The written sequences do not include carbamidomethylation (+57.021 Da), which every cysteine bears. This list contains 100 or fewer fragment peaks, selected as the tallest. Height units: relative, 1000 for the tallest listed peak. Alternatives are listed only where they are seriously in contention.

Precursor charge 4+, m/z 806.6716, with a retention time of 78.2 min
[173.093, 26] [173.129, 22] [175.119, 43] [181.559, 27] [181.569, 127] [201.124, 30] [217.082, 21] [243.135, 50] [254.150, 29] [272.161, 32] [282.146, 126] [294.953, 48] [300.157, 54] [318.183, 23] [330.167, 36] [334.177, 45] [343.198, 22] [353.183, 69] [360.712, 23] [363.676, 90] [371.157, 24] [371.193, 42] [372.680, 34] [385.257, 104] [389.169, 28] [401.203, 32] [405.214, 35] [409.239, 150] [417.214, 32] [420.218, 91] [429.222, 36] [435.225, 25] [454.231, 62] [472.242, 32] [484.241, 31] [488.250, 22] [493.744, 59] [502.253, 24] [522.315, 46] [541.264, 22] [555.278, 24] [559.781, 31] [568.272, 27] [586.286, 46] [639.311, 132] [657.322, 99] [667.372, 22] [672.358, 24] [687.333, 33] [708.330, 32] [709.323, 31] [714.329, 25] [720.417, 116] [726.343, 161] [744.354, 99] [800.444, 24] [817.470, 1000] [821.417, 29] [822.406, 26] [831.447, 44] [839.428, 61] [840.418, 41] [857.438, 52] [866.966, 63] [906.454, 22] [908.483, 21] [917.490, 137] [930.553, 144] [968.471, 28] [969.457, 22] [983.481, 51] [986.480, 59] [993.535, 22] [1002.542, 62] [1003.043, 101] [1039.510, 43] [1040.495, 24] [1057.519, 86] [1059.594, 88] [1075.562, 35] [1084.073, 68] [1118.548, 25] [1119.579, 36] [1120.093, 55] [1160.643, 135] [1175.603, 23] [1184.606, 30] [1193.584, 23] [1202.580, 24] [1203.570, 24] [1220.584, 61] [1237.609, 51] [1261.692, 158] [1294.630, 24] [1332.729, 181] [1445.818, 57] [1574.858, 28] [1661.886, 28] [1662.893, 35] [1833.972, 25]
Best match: (+42.01)-EKATNASLEAYK(+42.01)TASEIATTELPPTHPIR
Est. probability: 25%
Could also be: EK(+42.01)ATNASLEAYK(+42.01)TASEIATTELPPTHPIR (prob. 20%); none of these (prob. 55%)
The fragments leave the site open.
Ion assignments, taking the likeliest candidate:
175.119 y1
385.257 y3
522.315 y4
720.417 y6
360.712 y6++
817.470 y7
409.239 y7++
930.553 y8
1059.594 y9
1160.643 y10
1261.692 y11
1332.729 y12
1445.818 y13
1574.858 y14
1661.886 y15
831.447 y15++
866.966 y16++
1833.972 y17
917.490 y17++
1002.542 y18++
1084.073 y19++
300.157 b2
371.193 b3
472.242 b4
586.286 b5
657.322 b6
744.354 b7
372.680 b7++
857.438 b8
429.222 b8++
986.480 b9
493.744 b9++
1057.519 b10
1220.584 b11
800.444 y7-NH3
908.483 y17-H2O++
993.535 y18-H2O++
1075.562 y19-NH3++
1175.603 y21-NH3++
282.146 b2-H2O
353.183 b3-H2O
454.231 b4-H2O
568.272 b5-H2O
639.311 b6-H2O
726.343 b7-H2O
363.676 b7-H2O++
839.428 b8-H2O
840.418 b8-NH3
420.218 b8-H2O++
968.471 b9-H2O
969.457 b9-NH3
1039.510 b10-H2O
1040.495 b10-NH3
1202.580 b11-H2O
687.333 b12-NH3++
272.161 a2
343.198 a3
173.093 int(AT)
173.129 int(SL-CO)
201.124 int(SL)
217.082 int(SE)
243.135 int(LE)
330.167 int(SLE)
334.177 int(YK(+42.01))
389.169 int(TASE)
401.203 int(ASLE)
405.214 int(AYK(+42.01))
417.214 int(YK(+42.01)T-H2O)
435.225 int(YK(+42.01)T)
1003.043 y18++ iso1
1662.893 y15 iso1

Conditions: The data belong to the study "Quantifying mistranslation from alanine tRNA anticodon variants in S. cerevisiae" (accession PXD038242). The origin of the sample is Saccharomyces cerevisiae. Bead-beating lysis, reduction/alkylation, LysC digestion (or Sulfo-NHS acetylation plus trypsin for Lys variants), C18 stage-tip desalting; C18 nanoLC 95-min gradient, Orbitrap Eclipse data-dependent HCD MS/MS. Conditions of this sample: material: cells; medium: medium lacking leucine and uracil. Proteins were subjected to digestion with trypsin. For these measurements the instrument was Orbitrap Eclipse and fragmentation was done by HCD.